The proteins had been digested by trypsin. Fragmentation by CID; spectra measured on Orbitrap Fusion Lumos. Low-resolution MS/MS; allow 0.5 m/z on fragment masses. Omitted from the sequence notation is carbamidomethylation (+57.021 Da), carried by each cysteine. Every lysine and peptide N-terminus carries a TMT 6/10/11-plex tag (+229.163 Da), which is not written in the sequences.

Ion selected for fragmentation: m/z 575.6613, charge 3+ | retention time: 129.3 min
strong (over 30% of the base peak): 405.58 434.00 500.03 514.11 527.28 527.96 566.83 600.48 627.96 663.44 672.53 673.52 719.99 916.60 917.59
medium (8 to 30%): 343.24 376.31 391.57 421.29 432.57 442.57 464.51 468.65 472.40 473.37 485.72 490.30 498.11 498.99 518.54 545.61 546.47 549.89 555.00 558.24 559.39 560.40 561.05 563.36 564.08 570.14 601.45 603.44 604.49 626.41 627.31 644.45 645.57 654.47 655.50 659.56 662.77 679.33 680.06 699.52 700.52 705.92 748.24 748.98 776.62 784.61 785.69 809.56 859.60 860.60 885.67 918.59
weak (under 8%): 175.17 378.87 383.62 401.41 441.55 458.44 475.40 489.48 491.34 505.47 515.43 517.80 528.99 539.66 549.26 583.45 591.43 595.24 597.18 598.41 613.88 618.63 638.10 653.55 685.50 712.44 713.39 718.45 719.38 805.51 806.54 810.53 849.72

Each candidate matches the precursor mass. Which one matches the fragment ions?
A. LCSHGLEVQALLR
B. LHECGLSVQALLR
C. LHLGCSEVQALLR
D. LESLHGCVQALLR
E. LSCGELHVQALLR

Answer: D

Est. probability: 0.99
Peak annotations: b4 (672.53) | y8 (916.60) | b5^2 (405.58) | b7^2 (514.11) | b6^2 (434.00) | y5 (600.48) | y9^2 (527.28) | y4 or b2 (472.40) | y6 (699.52) | b3 (559.39) | y7 (859.60) | b1 (343.24) | y11^2 or b9^2 (627.31) | b8^2 (563.36) | b5 (809.56) | y3 (401.41) | b5+i (810.53) | y1 (175.17) | y5-NH3 (583.45)